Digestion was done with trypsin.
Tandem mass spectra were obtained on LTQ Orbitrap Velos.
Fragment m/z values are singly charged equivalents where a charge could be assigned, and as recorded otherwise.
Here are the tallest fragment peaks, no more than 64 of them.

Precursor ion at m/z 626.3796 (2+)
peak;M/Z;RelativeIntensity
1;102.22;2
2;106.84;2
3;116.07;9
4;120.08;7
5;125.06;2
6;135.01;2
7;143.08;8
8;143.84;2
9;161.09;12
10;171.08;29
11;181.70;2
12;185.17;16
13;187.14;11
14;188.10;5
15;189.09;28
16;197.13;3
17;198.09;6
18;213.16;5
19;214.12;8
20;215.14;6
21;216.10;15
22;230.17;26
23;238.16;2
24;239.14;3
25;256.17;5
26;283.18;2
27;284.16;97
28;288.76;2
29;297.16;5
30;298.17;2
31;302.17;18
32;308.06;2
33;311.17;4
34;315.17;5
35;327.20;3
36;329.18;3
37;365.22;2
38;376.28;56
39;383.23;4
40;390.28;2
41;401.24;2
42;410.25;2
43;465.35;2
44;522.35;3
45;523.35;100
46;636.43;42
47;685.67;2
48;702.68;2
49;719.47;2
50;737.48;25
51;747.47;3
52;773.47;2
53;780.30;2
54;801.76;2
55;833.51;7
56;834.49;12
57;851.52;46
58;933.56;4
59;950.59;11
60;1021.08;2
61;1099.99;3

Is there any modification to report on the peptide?
Yes, list a TMT 6/10/11-plex tag on K9.

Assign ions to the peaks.
523.35 = y2 | 284.16 = b3-H2O | 376.28 = y1 | 851.52 = y5 | 636.43 = y3 | 171.08 = b2-H2O | 189.09 = b2 | 230.17 = cleaved tag | 737.48 = y4 | 302.17 = b3 | 185.17 = int LV-CO | 216.10 = int NT | 161.09 = a2 | 834.49 = y5-NH3 | 950.59 = y6 | 187.14 = int TL-CO | 214.12 = int VN | 833.51 = y5-H2O | 120.08 = imm. F | 215.14 = int TL | 198.09 = int NT-H2O | 315.17 = int VNT | 213.16 = int LV | 188.10 = int NT-CO | 297.16 = int VNT-H2O | 933.56 = y6-NH3 | 383.23 = b4-H2O | 197.13 = int TL-H2O | 327.20 = int LVN | 719.47 = y4-H2O | 401.24 = b4

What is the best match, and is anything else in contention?
STLVNTLFK[+229.1629]
ID confidence: high

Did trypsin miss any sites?
No.

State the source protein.
Neuronal-specific septin-3 (Septin3, Q9Z1S5), residues 75 to 83.

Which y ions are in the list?
y1, y2, y3, y4, y5 and y6.